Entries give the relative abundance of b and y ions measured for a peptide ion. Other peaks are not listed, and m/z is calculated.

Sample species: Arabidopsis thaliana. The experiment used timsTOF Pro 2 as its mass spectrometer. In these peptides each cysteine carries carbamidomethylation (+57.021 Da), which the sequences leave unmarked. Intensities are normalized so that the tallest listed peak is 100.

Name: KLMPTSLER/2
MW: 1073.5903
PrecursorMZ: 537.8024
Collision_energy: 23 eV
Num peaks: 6
373.23 64 b3
504.28 48 y4
605.33 29 y5
702.38 91 y6
833.42 100 y7
946.50 41 y8

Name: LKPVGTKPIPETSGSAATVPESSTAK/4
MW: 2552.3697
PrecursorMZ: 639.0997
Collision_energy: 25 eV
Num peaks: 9
360.18 100 y7^2
596.38 62 b6
622.30 63 y6
719.36 58 y7
746.92 93 b15^2
817.96 64 b17^2
818.43 54 y8
868.48 94 b18^2
919.47 35 y9

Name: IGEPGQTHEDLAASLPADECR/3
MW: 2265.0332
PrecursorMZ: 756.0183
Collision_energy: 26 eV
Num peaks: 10
374.16 91 y6^2
464.19 62 y3
650.26 39 y5
660.31 100 b13^2
703.83 80 b14^2
747.31 96 y6
760.37 38 b15^2
947.43 54 y8
1046.47 95 b20^2
1519.74 32 b15

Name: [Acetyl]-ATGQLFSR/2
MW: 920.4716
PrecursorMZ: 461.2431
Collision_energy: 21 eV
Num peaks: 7
262.15 100 y2
272.12 70 b3
409.22 30 y3
522.30 46 y4
650.36 87 y5
707.38 93 y6
808.43 73 y7

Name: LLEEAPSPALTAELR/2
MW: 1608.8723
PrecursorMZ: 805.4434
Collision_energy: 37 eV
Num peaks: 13
417.25 60 y3
485.26 64 b4
488.28 33 y4
556.30 100 b5
589.33 52 y5
653.35 83 b6
702.41 57 y6
773.45 59 y7
870.50 34 y8
908.47 51 b9
957.54 71 y9
1054.59 75 y10
1125.63 43 y11

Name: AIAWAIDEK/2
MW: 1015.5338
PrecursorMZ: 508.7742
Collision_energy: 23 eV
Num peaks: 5
442.24 70 b4
504.27 72 y4
575.30 100 y5
761.38 58 y6
832.42 79 y7

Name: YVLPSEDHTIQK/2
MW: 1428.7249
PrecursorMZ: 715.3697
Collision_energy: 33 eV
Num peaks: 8
263.14 96 b2
388.26 81 y3
741.39 89 y6
870.43 72 y7
941.44 40 b8
1042.48 100 b9
1054.52 59 y9
1167.60 80 y10